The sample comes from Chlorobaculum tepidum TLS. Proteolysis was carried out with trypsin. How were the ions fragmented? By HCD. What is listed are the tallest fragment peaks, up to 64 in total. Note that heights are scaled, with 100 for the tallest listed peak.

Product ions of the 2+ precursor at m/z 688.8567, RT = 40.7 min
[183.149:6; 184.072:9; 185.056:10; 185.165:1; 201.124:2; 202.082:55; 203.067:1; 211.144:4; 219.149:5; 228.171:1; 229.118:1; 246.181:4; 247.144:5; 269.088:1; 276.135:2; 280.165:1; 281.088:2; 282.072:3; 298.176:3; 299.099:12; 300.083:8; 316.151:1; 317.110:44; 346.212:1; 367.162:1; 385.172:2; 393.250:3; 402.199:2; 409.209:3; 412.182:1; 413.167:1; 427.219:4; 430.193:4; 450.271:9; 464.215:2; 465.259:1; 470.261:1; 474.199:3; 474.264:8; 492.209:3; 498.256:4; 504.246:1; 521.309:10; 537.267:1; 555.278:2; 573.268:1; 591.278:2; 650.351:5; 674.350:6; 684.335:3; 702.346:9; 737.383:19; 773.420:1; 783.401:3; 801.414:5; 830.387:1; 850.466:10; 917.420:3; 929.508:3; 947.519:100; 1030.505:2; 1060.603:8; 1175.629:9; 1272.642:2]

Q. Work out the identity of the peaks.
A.
y(2) +VK	246.181
y(3) +F	393.250
y(4) +G	450.271
y(5) +A	521.309
y(6) +E	650.351
y(7) +S	737.383
y(8) +L	850.466
y(9) +P	947.519
y(9)(2+)	474.264
y(10) +L	1060.603
y(11) +D	1175.629
b(2) +NS	202.082
b(3) +D	317.110
b(4) +L	430.193
y(2)-H2O	228.171
y(9)-H2O	929.508
y(9)-H2O(2+)	465.259
b(2)-H2O	184.072
b(2)-NH3	185.056
b(3)-H2O	299.099
b(3)-NH3	300.083
b(4)-H2O	412.182
b(4)-NH3	413.167
a(4)	402.199
int(LP-CO)	183.149
int(LS)	201.124
int(SD)	203.067
int(LP)	211.144
int(FV-CO)	219.149
int(DL)	229.118
int(FV)	247.144
int(AGF)	276.135
int(PLS-H2O)	280.165
int(PLS)	298.176
int(SDL)	316.151
int(PLSE)	427.219
int(PLSEA)	498.256
int(PLSEAG)	555.278

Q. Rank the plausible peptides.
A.
1. NSDLPLSEAGFVK [secure, 99%]

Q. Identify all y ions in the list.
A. y2, y3, y4, y5, y6, y7, y8, y9, y10 and y11.

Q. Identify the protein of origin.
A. Sulfide-quinone reductase (CT1087, Q8KDG3), residues 258 to 270.